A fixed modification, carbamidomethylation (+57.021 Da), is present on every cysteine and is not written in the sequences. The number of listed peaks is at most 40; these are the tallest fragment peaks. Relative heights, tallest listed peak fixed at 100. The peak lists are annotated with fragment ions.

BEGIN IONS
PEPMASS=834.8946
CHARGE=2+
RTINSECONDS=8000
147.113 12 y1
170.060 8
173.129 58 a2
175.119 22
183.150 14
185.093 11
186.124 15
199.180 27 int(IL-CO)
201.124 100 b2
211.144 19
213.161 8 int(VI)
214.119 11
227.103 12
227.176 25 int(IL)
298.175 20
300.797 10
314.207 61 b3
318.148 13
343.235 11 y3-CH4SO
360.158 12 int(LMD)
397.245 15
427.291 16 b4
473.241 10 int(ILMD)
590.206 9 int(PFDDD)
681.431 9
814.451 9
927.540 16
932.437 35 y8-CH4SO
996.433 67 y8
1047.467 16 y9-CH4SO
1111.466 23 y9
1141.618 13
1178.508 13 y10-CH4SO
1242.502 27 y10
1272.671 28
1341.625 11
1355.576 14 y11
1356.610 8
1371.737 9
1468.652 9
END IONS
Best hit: TVILMDPFDDDLM(+15.99)K [probable]
Formula: C73H117N15O25S2 | Bonds covered: 6 of 13 | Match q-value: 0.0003 | Source protein: Long-chain-fatty-acid--CoA ligase 5 (Acsl5, O88813) | Residues: 208-221 | Protein's organism: Rattus norvegicus | Neutral mass: 1667.775 Da | Stretches of unproven order: T1-V2, P7-M13
Probably mixed in: SPLVMDVLNIQGVQR [z=2] - y1 175.119, b2 185.093, b3 298.175, b4 397.245, y7 814.451, y8 927.540, y11 1272.671, y12 1371.737

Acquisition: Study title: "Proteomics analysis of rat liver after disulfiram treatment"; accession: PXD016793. Organism of origin: Rattus norvegicus. Experimental condition: strain: Sprague-Dawley; material: liver; treatment: none (standard diet alone); dose: 0 mg/kg body weight; medium: standard diet; time: 12 weeks. Cleaved with trypsin. Instrument: Q Exactive (fragmentation by HCD).